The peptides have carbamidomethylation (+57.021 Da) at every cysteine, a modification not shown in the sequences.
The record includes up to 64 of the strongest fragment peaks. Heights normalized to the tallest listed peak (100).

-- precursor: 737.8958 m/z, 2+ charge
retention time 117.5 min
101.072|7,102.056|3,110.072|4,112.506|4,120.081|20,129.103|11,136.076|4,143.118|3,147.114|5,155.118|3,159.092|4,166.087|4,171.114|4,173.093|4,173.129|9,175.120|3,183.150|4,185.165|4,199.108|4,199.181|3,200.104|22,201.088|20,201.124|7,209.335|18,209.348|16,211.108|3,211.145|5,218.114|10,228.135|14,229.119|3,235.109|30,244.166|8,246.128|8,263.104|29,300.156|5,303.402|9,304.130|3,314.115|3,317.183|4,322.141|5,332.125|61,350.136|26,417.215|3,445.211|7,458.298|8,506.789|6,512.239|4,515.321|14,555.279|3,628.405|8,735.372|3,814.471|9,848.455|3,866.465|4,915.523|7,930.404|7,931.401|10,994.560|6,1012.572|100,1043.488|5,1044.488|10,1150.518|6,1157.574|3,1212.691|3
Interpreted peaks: 147.11 -> y1 +K; 458.30 -> y4 +PTL; 515.32 -> y5 +G; 628.41 -> y6 +L; 814.47 -> y8 +GE; 915.52 -> y9 +T; 1012.57 -> y10 +P; 506.79 -> y10(2+); 1212.69 -> y12 +SI; 263.10 -> b2 +DF; 350.14 -> b3 +S; 129.10 -> y1-H2O; 994.56 -> y10-H2O; 332.13 -> b3-H2O; 445.21 -> b4-H2O; 235.11 -> a2; 322.14 -> a3; 143.12 -> internal LG-CO; 171.11 -> internal LG; 173.13 -> internal SI-CO; 183.15 -> internal IP-CO; 199.11 -> internal PT; 201.12 -> internal SI; 211.15 -> internal IP; 300.16 -> internal GEL; 555.28 -> internal PTGELG; 102.06 -> immonium E; 120.08 -> immonium F
Top hit: DFSIPTGELGPTLK (0.99)
Mods: none
Molecular formula: C67H107N15O22
Theoretical neutral mass: 1473.7715 Da
Cleavages seen: 9 of 13
From protein: Very long-chain-fatty-acid--CoA ligase bubblegum (bgm, Q9V3S9)
Measured neutral mass: 1473.777 Da
Specificity: one end was not made by the enzyme
Residues whose order the peaks leave open: D1-F2, G7-E8, P11-L13

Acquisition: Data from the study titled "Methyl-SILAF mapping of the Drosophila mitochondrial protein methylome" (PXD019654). organism=Drosophila melanogaster. The digest was prepared with trypsin. Tandem mass spectra were obtained by HCD.